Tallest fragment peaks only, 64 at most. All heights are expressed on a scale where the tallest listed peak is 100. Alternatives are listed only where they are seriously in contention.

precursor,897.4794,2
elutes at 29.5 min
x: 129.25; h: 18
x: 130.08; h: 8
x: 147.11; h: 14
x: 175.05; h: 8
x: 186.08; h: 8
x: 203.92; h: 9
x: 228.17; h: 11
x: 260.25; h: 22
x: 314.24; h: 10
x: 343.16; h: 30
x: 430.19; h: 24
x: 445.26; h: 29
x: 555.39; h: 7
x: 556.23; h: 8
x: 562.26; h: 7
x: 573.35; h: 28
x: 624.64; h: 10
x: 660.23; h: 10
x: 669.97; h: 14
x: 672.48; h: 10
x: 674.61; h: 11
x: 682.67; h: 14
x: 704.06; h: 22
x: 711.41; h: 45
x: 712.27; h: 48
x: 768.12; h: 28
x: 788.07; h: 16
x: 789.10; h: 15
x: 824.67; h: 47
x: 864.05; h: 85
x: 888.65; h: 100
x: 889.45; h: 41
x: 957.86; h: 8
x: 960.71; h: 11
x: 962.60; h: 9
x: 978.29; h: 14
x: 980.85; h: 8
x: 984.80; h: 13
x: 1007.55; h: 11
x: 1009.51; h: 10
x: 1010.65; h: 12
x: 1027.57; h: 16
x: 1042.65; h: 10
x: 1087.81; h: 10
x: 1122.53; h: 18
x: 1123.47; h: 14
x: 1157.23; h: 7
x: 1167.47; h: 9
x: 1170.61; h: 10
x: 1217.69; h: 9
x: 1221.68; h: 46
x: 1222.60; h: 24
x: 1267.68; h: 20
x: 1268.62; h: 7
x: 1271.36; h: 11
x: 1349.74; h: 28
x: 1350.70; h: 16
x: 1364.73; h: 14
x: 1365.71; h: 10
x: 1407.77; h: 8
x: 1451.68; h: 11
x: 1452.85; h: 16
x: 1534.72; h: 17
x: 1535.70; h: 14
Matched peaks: y(1)+ +K 147.11; y(2)+ +I 260.25; y(4)+ +GQ 445.26; y(5)+ +Q 573.35; y(6)+ +V 672.48; y(11)+ 1170.61; y(12)+ +P 1267.68; y(13)+ +P 1364.73; y(14)+ +S 1451.68; b(2)+ +AR 228.17; b(3)+ +D 343.16; b(4)+ +S 430.19; b(10)+ 1009.51; b(11)+ +I 1122.53; b(11)++ 562.26; b(12)+ +V 1221.68; b(13)+ +Q 1349.74; b(14)++ +G 704.06; b(15)+ +Q 1534.72; b(15)++ 768.12; b(16)++ +I 824.67; y(5)-H2O+ 555.39; y(5)-NH3+ 556.23; prec-H2O++ 888.65; b(11)+ 13C 1123.47; b(12)+ 13C 1222.60; y(12)+ 13C 1268.62; b(13)+ 13C 1350.70; y(13)+ 13C 1365.71; b(15)+ 13C 1535.70
Match: ARDSPPPSSNIVQGQIK (confident, 99%)
Mods: none | Molecular formula: C76H128N24O26 | Precursor error: +0.6 ppm | Species: Mus musculus

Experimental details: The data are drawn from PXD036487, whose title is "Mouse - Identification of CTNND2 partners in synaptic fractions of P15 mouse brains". Sample from Mus musculus. Brain subcellular fractionation gave CHAPS-solubilised synaptic membranes; co-IP used anti-CTNND2 or IgG cross-linked to protein G magnetic beads; on-bead trypsin/LysC digestion; C18 StageTip desalting; LC-MS/MS on an Orbitrap Fusion. The peptides result from digestion with trypsin. Fragmentation: HCD; instrument: Orbitrap Fusion. Low-resolution MS/MS; allow 0.5 m/z on fragment masses.